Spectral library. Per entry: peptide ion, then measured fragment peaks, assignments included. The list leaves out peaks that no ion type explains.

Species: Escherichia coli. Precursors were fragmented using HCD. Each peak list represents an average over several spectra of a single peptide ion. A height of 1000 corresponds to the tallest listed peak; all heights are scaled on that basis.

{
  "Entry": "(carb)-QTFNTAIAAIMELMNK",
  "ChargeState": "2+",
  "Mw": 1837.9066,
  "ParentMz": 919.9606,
  "masses": [101.071, 101.107, 120.081, 130.086, 144.077, 172.072, 255.109, 256.094, 261.155, 273.120, 374.180, 375.173, 392.196, 402.177, 420.190, 505.280, 617.267, 765.373, 878.444, 949.479, 1020.521, 1133.594, 1204.648],
  "heights": [206, 174, 218, 207, 239, 384, 1000, 223, 372, 240, 243, 196, 308, 185, 167, 283, 239, 196, 206, 245, 952, 348, 194],
  "label": ["imm Q", "imm K", "imm F", "y1-NH3+", "a1+", "b1+", "b2-H2O+", "b2-NH3+", "y2+", "b2+", "y3-H2O+", "y3-NH3+", "y3+", "b3-H2O+", "b3+", "y4+", "b5-H2O+", "y6+", "y7+", "y8+", "y9+", "y10+", "y11+"]
}
ID confidence: very strong

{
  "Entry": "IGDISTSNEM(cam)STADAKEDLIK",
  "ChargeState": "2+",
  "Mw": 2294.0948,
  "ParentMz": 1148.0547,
  "masses": [260.197, 286.140, 371.230, 373.283, 399.225, 405.150, 468.248, 486.260, 488.312, 569.294, 617.352, 656.326, 745.450, 788.383, 802.403, 816.488, 896.438, 899.428, 900.408, 917.429, 931.514, 1002.547, 1018.471, 1172.621, 1190.632, 1603.784, 1791.852, 1792.880],
  "heights": [267, 1000, 610, 230, 250, 73, 93, 177, 229, 162, 300, 90, 214, 154, 100, 637, 542, 68, 98, 182, 310, 331, 507, 928, 210, 662, 472, 311],
  "label": ["y2+", "b3+", "a4+", "y3+", "b4+", "EM(cam)S internal", "b5-H2O+", "b5+", "y4+", "b6-H2O+", "y5+", "b7-H2O+", "y6+", "b8+", "y14-H2O++", "y7+", "y16-H2O++", "b9-H2O+", "b9-NH3+", "b9+", "y8+", "y9+", "b19++", "y11-H2O+", "y11+", "y14-H2O+", "y16-H2O+", "y16-H2O+ M+1"]
}
ID confidence: very strong

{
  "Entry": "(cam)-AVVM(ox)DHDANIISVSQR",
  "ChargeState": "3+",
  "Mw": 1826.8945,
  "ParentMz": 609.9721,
  "masses": [129.067, 158.094, 175.121, 183.114, 199.183, 200.141, 201.126, 216.101, 227.178, 228.136, 373.187, 390.213, 391.212, 489.282, 576.314, 689.403, 912.388, 962.439, 987.563, 1026.437, 1102.584, 1139.523],
  "heights": [71, 92, 293, 93, 299, 915, 78, 87, 258, 294, 65, 188, 55, 135, 1000, 453, 68, 75, 92, 284, 66, 97],
  "label": ["b1+", "y1-NH3+", "y1+", "IS-H2O internal", "II-CO internal", "a2+", "IS internal", "SQ internal", "II internal", "b2+", "y3-NH3+", "y3+", "y3+ M+1", "y4+", "y5+", "y6+", "b8+", "b9-CH4SO+", "y9+", "b9+", "y10+", "b10+"]
}
ID confidence: strong

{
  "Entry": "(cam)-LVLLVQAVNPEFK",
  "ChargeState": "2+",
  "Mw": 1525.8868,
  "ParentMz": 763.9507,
  "masses": [120.082, 129.103, 130.087, 143.119, 172.109, 200.104, 227.104, 228.137, 242.188, 270.183, 294.184, 299.173, 496.353, 520.282, 634.323, 733.391, 804.435, 915.462, 932.490, 1031.561, 1144.641, 1257.736],
  "heights": [213, 75, 44, 1000, 113, 90, 61, 48, 846, 678, 102, 58, 157, 300, 148, 80, 114, 99, 113, 161, 86, 139],
  "label": ["imm F", "y1-H2O+", "y1-NH3+", "a1+", "QA-CO internal", "QA internal", "PE internal", "VQ internal", "a2+", "b2+", "y2+", "VQA internal", "b4+", "y4+", "y5+", "y6+", "y7+", "y8-NH3+", "y8+", "y9+", "y10+", "y11+"]
}
ID confidence: very strong